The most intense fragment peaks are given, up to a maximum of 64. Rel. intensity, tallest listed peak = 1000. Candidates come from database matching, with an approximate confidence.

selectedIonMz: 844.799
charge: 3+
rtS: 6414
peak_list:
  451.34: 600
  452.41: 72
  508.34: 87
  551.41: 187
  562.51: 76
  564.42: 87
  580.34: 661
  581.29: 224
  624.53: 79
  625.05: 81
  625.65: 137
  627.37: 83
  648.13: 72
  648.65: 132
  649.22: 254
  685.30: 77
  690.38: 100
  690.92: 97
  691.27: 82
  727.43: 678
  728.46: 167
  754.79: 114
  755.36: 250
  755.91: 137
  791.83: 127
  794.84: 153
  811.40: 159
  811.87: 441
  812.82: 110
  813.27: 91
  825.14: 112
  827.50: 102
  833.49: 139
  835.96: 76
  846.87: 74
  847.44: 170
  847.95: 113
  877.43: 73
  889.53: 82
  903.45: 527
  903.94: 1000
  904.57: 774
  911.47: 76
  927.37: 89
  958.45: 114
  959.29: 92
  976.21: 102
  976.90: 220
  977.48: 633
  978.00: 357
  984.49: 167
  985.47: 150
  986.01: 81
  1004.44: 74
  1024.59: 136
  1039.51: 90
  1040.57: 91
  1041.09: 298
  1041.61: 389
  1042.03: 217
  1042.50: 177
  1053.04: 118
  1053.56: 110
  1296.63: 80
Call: [+304.2071]-FVPIQTEEMELAIFEK[+304.2071] 0.99
Molecular formula: C105[13C]14H188N20[15N]4O33S | Protein match: Band 4.1-like protein 5 (EPB41L5, Q9HCM4) | Location: 189-204 | Order taken from the database: P3-Q5, T6-E8
Ions assigned:
mz,ion
451.34,y1
551.41,b2
562.51,y2-H2O
580.34,y2
581.29,y2 iso1
625.05,b8²⁺
690.38,b9²⁺
727.43,y3
728.46,y3 iso1
755.36,b10²⁺
811.87,b11²⁺
847.44,b12²⁺
877.43,y12-H2O²⁺
889.53,b5
903.94,b13²⁺
911.47,y5
977.48,b14²⁺
1024.59,y6
1041.09,y15²⁺

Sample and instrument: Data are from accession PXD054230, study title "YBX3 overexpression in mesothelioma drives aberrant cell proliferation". Derived from Homo sapiens. Sample conditions: material: cultured cells; mixed conditions: mesothelioma patient-derived cell lines 7T, 8T, 13T and healthy primary control cells. Enzymatic digestion was performed using trypsin. Instrument: Orbitrap Fusion Lumos; fragmentation: CID. Fragments were measured at unit resolution, so match them within 0.5 m/z.